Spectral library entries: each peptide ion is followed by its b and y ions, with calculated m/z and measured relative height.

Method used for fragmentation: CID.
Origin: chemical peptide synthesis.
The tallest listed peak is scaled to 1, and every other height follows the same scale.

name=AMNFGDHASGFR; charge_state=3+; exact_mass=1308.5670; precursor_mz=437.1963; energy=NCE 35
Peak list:
m/z = 175.1190; intensity = 0.58; ann = y1
m/z = 203.0849; intensity = 0.53; ann = b2
m/z = 269.1426; intensity = 0.01; ann = y5++
m/z = 317.1278; intensity = 0.14; ann = b3
m/z = 322.1874; intensity = 0.02; ann = y2
m/z = 337.6721; intensity = 0.06; ann = y6++
m/z = 379.2088; intensity = 0.05; ann = y3
m/z = 387.1554; intensity = 0.02; ann = b7++
m/z = 395.1855; intensity = 0.05; ann = y7++
m/z = 422.6740; intensity = 0.04; ann = b8++
m/z = 423.6963; intensity = 0.45; ann = y8++
m/z = 464.1962; intensity = 0.09; ann = b4
m/z = 466.1900; intensity = 0.07; ann = b9++
m/z = 466.2408; intensity = 0.07; ann = y4
m/z = 497.2305; intensity = 1.00; ann = y9++
m/z = 521.2177; intensity = 0.02; ann = b5
m/z = 537.2780; intensity = 0.07; ann = y5
m/z = 619.7722; intensity = 0.23; ann = y11++
m/z = 636.2446; intensity = 0.01; ann = b6
m/z = 674.3369; intensity = 0.01; ann = y6
m/z = 773.3035; intensity = 0.01; ann = b7
m/z = 789.3638; intensity = 0.01; ann = y7
m/z = 846.3853; intensity = 0.02; ann = y8

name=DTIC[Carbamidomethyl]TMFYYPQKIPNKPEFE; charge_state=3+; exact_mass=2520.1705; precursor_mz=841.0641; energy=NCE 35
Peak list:
m/z = 295.1288; intensity = 0.03; ann = y2
m/z = 330.1660; intensity = 0.01; ann = b3
m/z = 382.1847; intensity = 0.03; ann = y6++
m/z = 424.1714; intensity = 0.02; ann = y3
m/z = 430.7111; intensity = 0.04; ann = y7++
m/z = 487.2531; intensity = 0.02; ann = y8++
m/z = 490.1966; intensity = 0.03; ann = b4
m/z = 521.2242; intensity = 0.01; ann = y4
m/z = 551.3006; intensity = 0.02; ann = y9++
m/z = 591.2443; intensity = 0.03; ann = b5
m/z = 649.3192; intensity = 0.05; ann = y5
m/z = 663.8563; intensity = 0.23; ann = y11++
m/z = 722.2848; intensity = 0.07; ann = b6
m/z = 745.3879; intensity = 0.28; ann = y12++
m/z = 763.3621; intensity = 0.11; ann = y6
m/z = 774.8467; intensity = 0.11; ann = b12++
m/z = 826.9196; intensity = 0.12; ann = y13++
m/z = 831.3887; intensity = 0.28; ann = b13++
m/z = 860.4149; intensity = 0.61; ann = y7
m/z = 869.3532; intensity = 0.04; ann = b7
m/z = 900.4538; intensity = 0.40; ann = y14++
m/z = 936.9366; intensity = 0.08; ann = b15++
m/z = 965.9741; intensity = 0.15; ann = y15++
m/z = 973.4989; intensity = 0.06; ann = y8
m/z = 1000.9841; intensity = 0.04; ann = b16++
m/z = 1016.4979; intensity = 0.40; ann = y16++
m/z = 1032.4165; intensity = 0.11; ann = b8
m/z = 1096.5132; intensity = 1.00; ann = y17++
m/z = 1101.5939; intensity = 0.01; ann = y9
m/z = 1114.0317; intensity = 0.07; ann = b18++
m/z = 1153.0552; intensity = 0.28; ann = y18++
m/z = 1187.5659; intensity = 0.10; ann = b19++
m/z = 1195.4799; intensity = 0.10; ann = b9
m/z = 1203.5791; intensity = 0.01; ann = y19++
m/z = 1229.6525; intensity = 0.02; ann = y10
m/z = 1292.5326; intensity = 0.01; ann = b10
m/z = 1326.7052; intensity = 0.01; ann = y11
m/z = 1420.5912; intensity = 0.07; ann = b11
m/z = 1489.7686; intensity = 0.01; ann = y12
m/z = 1548.6862; intensity = 0.02; ann = b12
m/z = 1661.7703; intensity = 0.02; ann = b13

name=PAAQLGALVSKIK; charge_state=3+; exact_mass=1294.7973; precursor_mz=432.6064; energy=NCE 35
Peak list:
m/z = 147.1128; intensity = 0.04; ann = y1
m/z = 169.0972; intensity = 0.06; ann = b2
m/z = 194.6496; intensity = 0.01; ann = y3++
m/z = 238.1656; intensity = 0.02; ann = y4++
m/z = 240.1343; intensity = 0.03; ann = b3
m/z = 260.1969; intensity = 0.06; ann = y2
m/z = 287.6998; intensity = 0.18; ann = y5++
m/z = 344.2418; intensity = 0.28; ann = y6++
m/z = 368.1928; intensity = 0.20; ann = b4
m/z = 379.7604; intensity = 0.10; ann = y7++
m/z = 388.2918; intensity = 0.09; ann = y3
m/z = 408.2711; intensity = 0.12; ann = y8++
m/z = 464.8131; intensity = 0.04; ann = y9++
m/z = 475.3239; intensity = 0.89; ann = y4
m/z = 481.2769; intensity = 0.07; ann = b5
m/z = 518.8111; intensity = 0.02; ann = b11++
m/z = 528.8424; intensity = 0.04; ann = y10++
m/z = 538.2984; intensity = 0.25; ann = b6
m/z = 564.3610; intensity = 0.56; ann = y11++
m/z = 574.3923; intensity = 1.00; ann = y5
m/z = 575.3531; intensity = 0.34; ann = b12++
m/z = 599.8795; intensity = 0.25; ann = y12++
m/z = 609.3355; intensity = 0.79; ann = b7
m/z = 687.4763; intensity = 0.24; ann = y6
m/z = 722.4196; intensity = 0.32; ann = b8
m/z = 758.5134; intensity = 0.07; ann = y7
m/z = 815.5349; intensity = 0.06; ann = y8
m/z = 821.4880; intensity = 0.04; ann = b9
m/z = 908.5200; intensity = 0.02; ann = b10
m/z = 928.6190; intensity = 0.02; ann = y9
m/z = 1036.6150; intensity = 0.02; ann = b11
m/z = 1056.6776; intensity = 0.01; ann = y10

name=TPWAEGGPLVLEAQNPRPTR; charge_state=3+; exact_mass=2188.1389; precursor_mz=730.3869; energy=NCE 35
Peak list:
m/z = 265.1639; intensity = 0.01; ann = y4++
m/z = 276.1666; intensity = 0.01; ann = y2
m/z = 313.6903; intensity = 0.01; ann = y5++
m/z = 373.2194; intensity = 0.02; ann = y3
m/z = 385.1870; intensity = 0.06; ann = b3
m/z = 434.7410; intensity = 0.01; ann = y7++
m/z = 456.2242; intensity = 0.07; ann = b4
m/z = 470.2596; intensity = 0.05; ann = y8++
m/z = 529.3205; intensity = 0.01; ann = y4
m/z = 534.7809; intensity = 0.02; ann = y9++
m/z = 585.2667; intensity = 0.09; ann = b5
m/z = 591.3229; intensity = 0.12; ann = y10++
m/z = 626.3733; intensity = 0.02; ann = y5
m/z = 640.8571; intensity = 0.03; ann = y11++
m/z = 642.2882; intensity = 0.04; ann = b6
m/z = 699.3097; intensity = 0.03; ann = b7
m/z = 740.4162; intensity = 0.01; ann = y6
m/z = 745.9255; intensity = 0.20; ann = y13++
m/z = 774.4363; intensity = 0.25; ann = y14++
m/z = 796.3624; intensity = 0.01; ann = b8
m/z = 802.9470; intensity = 0.91; ann = y15++
m/z = 867.4683; intensity = 0.98; ann = y16++
m/z = 868.4748; intensity = 0.27; ann = y7
m/z = 902.9869; intensity = 1.00; ann = y17++
m/z = 908.9706; intensity = 0.05; ann = b17++
m/z = 939.5119; intensity = 0.02; ann = y8
m/z = 957.4971; intensity = 0.01; ann = b18++
m/z = 996.0265; intensity = 0.66; ann = y18++
m/z = 1008.0209; intensity = 0.01; ann = b19++
m/z = 1008.5149; intensity = 0.02; ann = b10
m/z = 1044.5529; intensity = 0.02; ann = y19++
m/z = 1068.5544; intensity = 0.01; ann = y9
m/z = 1121.5990; intensity = 0.01; ann = b11
m/z = 1181.6385; intensity = 0.01; ann = y10
m/z = 1250.6416; intensity = 0.01; ann = b12
m/z = 1280.7069; intensity = 0.01; ann = y11
m/z = 1321.6787; intensity = 0.01; ann = b13
m/z = 1393.7910; intensity = 0.01; ann = y12
m/z = 1449.7373; intensity = 0.01; ann = b14
m/z = 1563.7802; intensity = 0.01; ann = b15

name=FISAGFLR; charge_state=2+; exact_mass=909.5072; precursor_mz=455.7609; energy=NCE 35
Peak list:
m/z = 175.1190; intensity = 0.01; ann = y1
m/z = 261.1598; intensity = 0.35; ann = b2
m/z = 282.1686; intensity = 0.01; ann = y5++
m/z = 288.2030; intensity = 0.01; ann = y2
m/z = 325.6847; intensity = 0.01; ann = y6++
m/z = 348.1918; intensity = 0.04; ann = b3
m/z = 382.2267; intensity = 0.01; ann = y7++
m/z = 419.2289; intensity = 0.02; ann = b4
m/z = 435.2714; intensity = 0.03; ann = y3
m/z = 476.2504; intensity = 0.01; ann = b5
m/z = 492.2929; intensity = 0.10; ann = y4
m/z = 563.3300; intensity = 0.06; ann = y5
m/z = 623.3188; intensity = 0.01; ann = b6
m/z = 650.3621; intensity = 1.00; ann = y6
m/z = 736.4028; intensity = 0.01; ann = b7
m/z = 763.4461; intensity = 0.01; ann = y7

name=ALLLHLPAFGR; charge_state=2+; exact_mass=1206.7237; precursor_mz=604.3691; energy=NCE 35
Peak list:
m/z = 175.1190; intensity = 0.01; ann = y1
m/z = 185.1284; intensity = 0.04; ann = b2
m/z = 232.1404; intensity = 0.02; ann = y2
m/z = 274.1530; intensity = 0.01; ann = y5++
m/z = 274.6814; intensity = 0.01; ann = b5++
m/z = 298.2125; intensity = 0.22; ann = b3
m/z = 331.2234; intensity = 0.01; ann = b6++
m/z = 379.2088; intensity = 0.02; ann = y3
m/z = 399.2245; intensity = 0.22; ann = y7++
m/z = 411.2966; intensity = 0.04; ann = b4
m/z = 415.2683; intensity = 0.01; ann = b8++
m/z = 450.2459; intensity = 0.02; ann = y4
m/z = 455.7665; intensity = 0.18; ann = y8++
m/z = 488.8026; intensity = 0.02; ann = b9++
m/z = 512.3085; intensity = 0.27; ann = y9++
m/z = 517.3133; intensity = 0.02; ann = b10++
m/z = 547.2987; intensity = 1.00; ann = y5
m/z = 548.3555; intensity = 0.52; ann = b5
m/z = 568.8506; intensity = 0.05; ann = y10++
m/z = 660.3828; intensity = 0.52; ann = y6
m/z = 661.4396; intensity = 0.67; ann = b6
m/z = 758.4923; intensity = 0.01; ann = b7
m/z = 797.4417; intensity = 0.75; ann = y7
m/z = 829.5294; intensity = 0.05; ann = b8
m/z = 910.5258; intensity = 0.14; ann = y8
m/z = 976.5978; intensity = 0.05; ann = b9
m/z = 1023.6098; intensity = 0.03; ann = y9
m/z = 1033.6193; intensity = 0.03; ann = b10
m/z = 1136.6938; intensity = 0.01; ann = y10

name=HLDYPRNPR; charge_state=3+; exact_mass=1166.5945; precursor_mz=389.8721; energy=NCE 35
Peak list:
m/z = 126.0788; intensity = 0.01; ann = b2++
m/z = 175.1190; intensity = 0.09; ann = y1
m/z = 193.6110; intensity = 0.01; ann = y3++
m/z = 251.1503; intensity = 0.14; ann = b2
m/z = 265.1239; intensity = 0.01; ann = b4++
m/z = 271.6615; intensity = 0.01; ann = y4++
m/z = 272.1717; intensity = 0.03; ann = y2
m/z = 320.1879; intensity = 0.04; ann = y5++
m/z = 366.1772; intensity = 0.24; ann = b3
m/z = 386.2146; intensity = 0.01; ann = y3
m/z = 391.7008; intensity = 0.01; ann = b6++
m/z = 401.7196; intensity = 1.00; ann = y6++
m/z = 448.7223; intensity = 0.04; ann = b7++
m/z = 459.2330; intensity = 0.41; ann = y7++
m/z = 497.2487; intensity = 0.01; ann = b8++
m/z = 515.7751; intensity = 0.46; ann = y8++
m/z = 529.2405; intensity = 0.03; ann = b4
m/z = 542.3157; intensity = 0.01; ann = y4
m/z = 626.2933; intensity = 0.01; ann = b5
m/z = 639.3685; intensity = 0.01; ann = y5
m/z = 782.3944; intensity = 0.01; ann = b6
m/z = 896.4373; intensity = 0.01; ann = b7

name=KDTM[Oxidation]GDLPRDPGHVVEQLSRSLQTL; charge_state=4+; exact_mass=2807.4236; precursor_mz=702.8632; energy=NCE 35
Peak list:
m/z = 233.1496; intensity = 0.18; ann = y2
m/z = 244.1292; intensity = 0.01; ann = b2
m/z = 275.1205; intensity = 0.01; ann = b5++
m/z = 344.1711; intensity = 0.06; ann = b9+++
m/z = 345.1768; intensity = 0.01; ann = b3
m/z = 359.2163; intensity = 0.01; ann = y6++
m/z = 361.2082; intensity = 0.09; ann = y3
m/z = 382.5134; intensity = 0.01; ann = b10+++
m/z = 389.1760; intensity = 0.02; ann = b7++
m/z = 437.7024; intensity = 0.02; ann = b8++
m/z = 459.2744; intensity = 0.02; ann = y8++
m/z = 474.2922; intensity = 0.05; ann = y4
m/z = 492.2122; intensity = 0.01; ann = b4
m/z = 512.5806; intensity = 0.44; ann = b14+++
m/z = 523.3036; intensity = 0.02; ann = y9++
m/z = 545.6033; intensity = 0.42; ann = b15+++
m/z = 549.2337; intensity = 0.02; ann = b5
m/z = 555.3090; intensity = 0.01; ann = y15+++
m/z = 561.3243; intensity = 0.04; ann = y5
m/z = 588.6176; intensity = 0.61; ann = b16+++
m/z = 593.6514; intensity = 0.04; ann = y16+++
m/z = 631.3038; intensity = 0.47; ann = b17+++
m/z = 637.3591; intensity = 0.07; ann = y11++
m/z = 650.3035; intensity = 0.12; ann = b12++
m/z = 664.2607; intensity = 0.40; ann = b6
m/z = 668.9984; intensity = 0.69; ann = b18+++
m/z = 678.0360; intensity = 0.13; ann = y18+++
m/z = 686.8934; intensity = 0.33; ann = y12++
m/z = 698.0091; intensity = 0.01; ann = b19+++
m/z = 717.4254; intensity = 0.17; ann = y6
m/z = 718.8330; intensity = 0.24; ann = b13++
m/z = 755.4229; intensity = 0.03; ann = y13++
m/z = 768.3672; intensity = 0.28; ann = b14++
m/z = 773.0801; intensity = 0.13; ann = y21+++
m/z = 777.3447; intensity = 0.08; ann = b7
m/z = 783.9335; intensity = 0.02; ann = y14++
m/z = 804.4574; intensity = 0.35; ann = y7
m/z = 832.4600; intensity = 0.26; ann = y15++
m/z = 874.3975; intensity = 0.04; ann = b8
m/z = 882.4227; intensity = 0.29; ann = b16++
m/z = 889.9734; intensity = 0.11; ann = y16++
m/z = 893.1169; intensity = 1.00; ann = b24+++
m/z = 894.1168; intensity = 0.17; ann = y24+++
m/z = 917.5414; intensity = 0.15; ann = y8
m/z = 946.4520; intensity = 0.12; ann = b17++
m/z = 968.0240; intensity = 0.01; ann = y17++
m/z = 1002.9940; intensity = 0.02; ann = b18++
m/z = 1016.5504; intensity = 0.02; ann = y18++
m/z = 1030.4987; intensity = 0.02; ann = b9
m/z = 1045.6000; intensity = 0.11; ann = y9
m/z = 1046.5100; intensity = 0.08; ann = b19++
m/z = 1124.5605; intensity = 0.01; ann = b20++
m/z = 1130.6058; intensity = 0.01; ann = y20++
m/z = 1145.5255; intensity = 0.07; ann = b10
m/z = 1174.6426; intensity = 0.14; ann = y10
m/z = 1224.6187; intensity = 0.05; ann = b22++
m/z = 1232.6343; intensity = 0.01; ann = y22++
m/z = 1242.5784; intensity = 0.01; ann = b11
m/z = 1273.7111; intensity = 0.06; ann = y11
m/z = 1288.6479; intensity = 0.01; ann = b23++
m/z = 1299.5997; intensity = 0.01; ann = b12
m/z = 1340.6716; intensity = 0.01; ann = y24++
m/z = 1372.7794; intensity = 0.01; ann = y12
m/z = 1436.6587; intensity = 0.01; ann = b13
m/z = 1535.7271; intensity = 0.01; ann = b14
m/z = 1663.9126; intensity = 0.01; ann = y15

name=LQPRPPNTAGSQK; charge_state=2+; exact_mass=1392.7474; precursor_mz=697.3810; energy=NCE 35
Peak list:
m/z = 242.1499; intensity = 0.06; ann = b2
m/z = 275.1714; intensity = 0.01; ann = y2
m/z = 296.1585; intensity = 0.01; ann = y6++
m/z = 339.2027; intensity = 0.01; ann = b3
m/z = 345.2083; intensity = 0.01; ann = b6++
m/z = 353.1799; intensity = 0.01; ann = y7++
m/z = 362.2034; intensity = 0.02; ann = y3
m/z = 402.2298; intensity = 0.01; ann = b7++
m/z = 419.2249; intensity = 0.04; ann = y4
m/z = 450.2327; intensity = 0.01; ann = y9++
m/z = 452.7536; intensity = 0.01; ann = b8++
m/z = 488.2722; intensity = 0.01; ann = b9++
m/z = 490.2620; intensity = 0.03; ann = y5
m/z = 495.3038; intensity = 0.17; ann = b4
m/z = 516.7829; intensity = 0.01; ann = b10++
m/z = 528.2833; intensity = 0.01; ann = y10++
m/z = 560.2989; intensity = 0.02; ann = b11++
m/z = 576.8096; intensity = 1.00; ann = y11++
m/z = 591.3097; intensity = 0.03; ann = y6
m/z = 592.3566; intensity = 0.02; ann = b5
m/z = 624.3282; intensity = 0.04; ann = b12++
m/z = 640.8389; intensity = 0.03; ann = y12++
m/z = 689.4093; intensity = 0.08; ann = b6
m/z = 705.3526; intensity = 0.01; ann = y7
m/z = 802.4053; intensity = 0.01; ann = y8
m/z = 803.4523; intensity = 0.04; ann = b7
m/z = 899.4581; intensity = 0.28; ann = y9
m/z = 904.4999; intensity = 0.04; ann = b8
m/z = 975.5370; intensity = 0.11; ann = b9
m/z = 1032.5585; intensity = 0.06; ann = b10
m/z = 1055.5592; intensity = 0.01; ann = y10
m/z = 1119.5906; intensity = 0.06; ann = b11
m/z = 1152.6119; intensity = 0.44; ann = y11
m/z = 1247.6492; intensity = 0.09; ann = b12
m/z = 1280.6705; intensity = 0.01; ann = y12